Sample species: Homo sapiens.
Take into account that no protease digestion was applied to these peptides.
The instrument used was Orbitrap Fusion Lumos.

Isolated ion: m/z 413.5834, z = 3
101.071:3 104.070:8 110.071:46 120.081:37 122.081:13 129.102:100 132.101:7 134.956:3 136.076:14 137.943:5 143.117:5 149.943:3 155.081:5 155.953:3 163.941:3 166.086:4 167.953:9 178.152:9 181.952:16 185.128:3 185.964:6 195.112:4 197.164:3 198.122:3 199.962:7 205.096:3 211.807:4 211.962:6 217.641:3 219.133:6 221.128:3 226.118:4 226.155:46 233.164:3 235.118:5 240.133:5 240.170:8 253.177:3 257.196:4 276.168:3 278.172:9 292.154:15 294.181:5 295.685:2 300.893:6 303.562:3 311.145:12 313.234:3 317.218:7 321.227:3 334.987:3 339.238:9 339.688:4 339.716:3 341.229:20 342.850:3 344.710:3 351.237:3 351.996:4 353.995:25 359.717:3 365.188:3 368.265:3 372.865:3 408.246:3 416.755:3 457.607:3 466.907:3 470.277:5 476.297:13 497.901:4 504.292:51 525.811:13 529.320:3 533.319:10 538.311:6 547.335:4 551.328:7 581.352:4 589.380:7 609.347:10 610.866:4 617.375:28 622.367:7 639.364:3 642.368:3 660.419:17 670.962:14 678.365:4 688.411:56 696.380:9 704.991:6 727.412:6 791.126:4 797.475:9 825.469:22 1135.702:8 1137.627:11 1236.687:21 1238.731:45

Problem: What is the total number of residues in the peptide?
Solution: A total of 11 residues.

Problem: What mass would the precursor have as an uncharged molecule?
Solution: Applying (m/z − 1.00728) × 3 yields 1237.728 Da.

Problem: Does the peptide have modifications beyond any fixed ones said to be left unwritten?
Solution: None.

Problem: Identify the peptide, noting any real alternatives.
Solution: RLAYIAHPKLG (99%)

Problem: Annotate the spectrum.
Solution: 317.22 is y3, 551.33 is y5, 276.17 is y5++, 622.37 is y6, 341.23 is b3, 504.29 is b4, 617.38 is b5, 688.41 is b6, 344.71 is b6++, 825.47 is b7, 525.81 is b9++, 359.72 is y7-NH3++, 313.23 is a3, 476.30 is a4, 589.38 is a5, 660.42 is a6, 797.48 is a7, 1238.73 is p, 339.24 is int(PKL), 110.07 is imm(H), 136.08 is imm(Y)

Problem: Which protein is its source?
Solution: Large ribosomal subunit protein eL29 (RPL29, P47914), residues 95 to 105.

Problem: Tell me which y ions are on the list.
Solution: y3, y5 and y6.

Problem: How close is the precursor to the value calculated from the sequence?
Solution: The calculated m/z comes out at 413.5838, for an error of -0.9 ppm.

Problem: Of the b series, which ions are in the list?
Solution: b3, b4, b5, b6, b7 and b9.